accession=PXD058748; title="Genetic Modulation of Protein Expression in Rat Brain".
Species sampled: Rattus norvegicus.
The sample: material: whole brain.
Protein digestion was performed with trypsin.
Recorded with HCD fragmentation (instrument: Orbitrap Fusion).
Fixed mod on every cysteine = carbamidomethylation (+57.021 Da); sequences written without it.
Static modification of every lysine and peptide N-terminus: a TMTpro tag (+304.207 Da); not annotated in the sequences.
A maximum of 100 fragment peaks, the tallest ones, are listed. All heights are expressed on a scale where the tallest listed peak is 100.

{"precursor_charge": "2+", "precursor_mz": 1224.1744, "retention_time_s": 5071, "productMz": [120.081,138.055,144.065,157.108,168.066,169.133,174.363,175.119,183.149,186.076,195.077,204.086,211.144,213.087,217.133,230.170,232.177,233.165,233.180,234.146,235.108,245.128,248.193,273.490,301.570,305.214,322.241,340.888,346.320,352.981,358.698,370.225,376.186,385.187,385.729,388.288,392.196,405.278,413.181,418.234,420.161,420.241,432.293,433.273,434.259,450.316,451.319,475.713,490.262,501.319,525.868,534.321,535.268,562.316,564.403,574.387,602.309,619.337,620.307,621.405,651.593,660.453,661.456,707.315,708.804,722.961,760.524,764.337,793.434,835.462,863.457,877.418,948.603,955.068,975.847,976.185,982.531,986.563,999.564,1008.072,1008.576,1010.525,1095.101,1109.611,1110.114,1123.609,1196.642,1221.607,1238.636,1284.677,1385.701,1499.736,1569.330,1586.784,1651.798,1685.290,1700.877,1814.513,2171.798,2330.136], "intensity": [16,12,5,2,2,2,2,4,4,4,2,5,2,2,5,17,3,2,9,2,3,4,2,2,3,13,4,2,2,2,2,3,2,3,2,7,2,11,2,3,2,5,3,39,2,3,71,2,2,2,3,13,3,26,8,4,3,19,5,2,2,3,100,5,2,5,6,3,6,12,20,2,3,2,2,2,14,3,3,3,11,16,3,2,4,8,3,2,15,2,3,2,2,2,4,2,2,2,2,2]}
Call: QEGPFFLDFNSTVPIK
Confidence: firm, 99%
Modifications: only the fixed ones
Molecular formula: C103[13C]14H177N21[15N]4O31
Theoretical neutral mass: 2446.3393 Da
Precursor mass error: -2.1 ppm
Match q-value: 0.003
Organism: Rattus norvegicus
Order taken from the database: P4-F5
What each peak is: imm(F) at 120.081, int. PI-CO at 183.149, int. PI at 211.144, int. PF-CO at 217.133, int. PF at 245.128, intact tag at 305.214, int. FLD at 376.186, int. PFF at 392.196, a(1) at 405.278, b(1) at 433.273, y(1) at 451.319, a(2) at 534.321, b(2) at 562.316, y(2) at 564.403, b(3)-NH3 at 602.309, b(3) at 619.337, int. PFFLD at 620.307, y(3) at 661.456, y(4) at 760.524, a(5) at 835.462, b(5) at 863.457, y(6) at 948.603, a(6) at 982.531, b(6) at 1010.525, b(7) at 1123.609, b(8)-NH3 at 1221.607, b(8) at 1238.636, b(9) at 1385.701, b(10) at 1499.736, b(11) at 1586.784